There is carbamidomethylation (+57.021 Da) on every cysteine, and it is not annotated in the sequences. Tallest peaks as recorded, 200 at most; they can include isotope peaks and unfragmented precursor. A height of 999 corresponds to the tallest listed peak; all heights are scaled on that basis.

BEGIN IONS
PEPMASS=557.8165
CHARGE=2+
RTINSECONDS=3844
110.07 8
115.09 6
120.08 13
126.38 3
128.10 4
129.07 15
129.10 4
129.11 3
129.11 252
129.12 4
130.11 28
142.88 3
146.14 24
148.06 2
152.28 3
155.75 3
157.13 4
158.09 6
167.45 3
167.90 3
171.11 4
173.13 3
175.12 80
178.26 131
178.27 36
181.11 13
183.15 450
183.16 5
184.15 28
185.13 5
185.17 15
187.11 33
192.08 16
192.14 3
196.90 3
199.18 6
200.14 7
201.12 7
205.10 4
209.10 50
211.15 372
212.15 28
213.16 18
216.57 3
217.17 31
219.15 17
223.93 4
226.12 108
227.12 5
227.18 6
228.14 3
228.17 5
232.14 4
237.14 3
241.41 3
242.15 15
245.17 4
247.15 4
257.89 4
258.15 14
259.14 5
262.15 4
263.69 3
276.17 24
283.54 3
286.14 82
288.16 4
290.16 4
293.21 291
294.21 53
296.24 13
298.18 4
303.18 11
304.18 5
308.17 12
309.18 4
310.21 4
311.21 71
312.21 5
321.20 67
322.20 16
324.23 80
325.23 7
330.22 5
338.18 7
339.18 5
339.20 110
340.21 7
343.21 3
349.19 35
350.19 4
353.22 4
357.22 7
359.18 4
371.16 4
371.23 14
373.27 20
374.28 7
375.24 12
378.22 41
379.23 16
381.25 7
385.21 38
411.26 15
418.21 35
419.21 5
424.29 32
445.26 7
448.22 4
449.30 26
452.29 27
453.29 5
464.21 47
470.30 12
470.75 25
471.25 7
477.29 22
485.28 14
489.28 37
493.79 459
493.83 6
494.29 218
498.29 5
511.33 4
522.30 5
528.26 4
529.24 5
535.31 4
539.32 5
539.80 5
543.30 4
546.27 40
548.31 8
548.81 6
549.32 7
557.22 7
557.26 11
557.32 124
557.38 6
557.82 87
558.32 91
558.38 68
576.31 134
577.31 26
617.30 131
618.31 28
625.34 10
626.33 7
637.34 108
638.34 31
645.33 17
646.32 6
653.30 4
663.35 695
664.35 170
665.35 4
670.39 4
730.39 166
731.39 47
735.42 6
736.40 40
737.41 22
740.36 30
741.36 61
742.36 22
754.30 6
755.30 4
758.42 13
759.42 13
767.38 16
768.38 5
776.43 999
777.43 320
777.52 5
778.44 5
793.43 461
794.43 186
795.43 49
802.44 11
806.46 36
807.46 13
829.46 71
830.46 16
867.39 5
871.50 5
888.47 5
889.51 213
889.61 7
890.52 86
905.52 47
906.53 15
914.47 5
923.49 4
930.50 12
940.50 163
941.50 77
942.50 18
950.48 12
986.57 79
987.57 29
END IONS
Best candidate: GAPIISSNVTR (prob. 99%)
Modifications: none | Formula: C47H83N15O16 | Mass error: +3.8 ppm | Intensity explained: 56% | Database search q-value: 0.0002 | Protein's organism: Rhizobium etli | Residues the ladder does not order: G1-A2
Assigned peaks: 175.12 = y1+, 276.17 = y2+, 375.24 = y3+, 489.28 = y4+, 576.31 = y5+, 663.35 = y6+, 776.43 = y7+, 889.51 = y8+, 445.26 = y8++, 986.57 = y9+, 493.79 = y9++, 129.07 = b2+, 226.12 = b3+, 339.20 = b4+, 452.29 = b5+, 539.32 = b6+, 158.09 = y1-NH3+, 259.14 = y2-NH3+, 645.33 = y6-H2O+, 646.32 = y6-NH3+, 758.42 = y7-H2O+, 871.50 = y8-H2O+, 923.49 = b10-NH3+, 311.21 = a4+, 424.29 = a5+, 511.33 = a6+, 557.82 = p++, 173.13 = internal-IS-CO, 183.15 = internal-PI-CO, 199.18 = internal-II-CO, 201.12 = internal-IS, 211.15 = internal-PI, 227.18 = internal-II, 288.16 = internal-ISS, 324.23 = internal-PII, 411.26 = internal-PIIS, 184.15 = internal-PI-CO isotope, 212.15 = internal-PI isotope, 227.12 = b3+ isotope, 312.21 = a4+ isotope, 325.23 = internal-PII isotope, 340.21 = b4+ isotope, 453.29 = b5+ isotope, 494.29 = y9++ isotope, 558.32 = p++ isotope, 577.31 = y5+ isotope, 664.35 = y6+ isotope, 665.35 = y6+ 2nd isotope, 777.43 = y7+ isotope, 778.44 = y7+ 2nd isotope, 890.52 = y8+ isotope, 987.57 = y9+ isotope
Probably co-isolated: GDIVLAQGADR [z=2] - 286.14 = b3+, 385.21 = b4+, 418.21 = y4+, 498.29 = b5+, 546.27 = y5+, 617.30 = y6+, 730.39 = y7+, 829.46 = y8+

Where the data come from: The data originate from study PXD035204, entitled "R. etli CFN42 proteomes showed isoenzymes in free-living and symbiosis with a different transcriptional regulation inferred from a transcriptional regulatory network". Species: Rhizobium etli CFN 42. Recorded for this sample: strain: CFN42; material: bacteroids from root nodules; setting: symbiosis with Phaseolus vulgaris; time: 18 days post-inoculation. The proteins underwent trypsin digestion. Instrument: LTQ; fragmentation: HCD.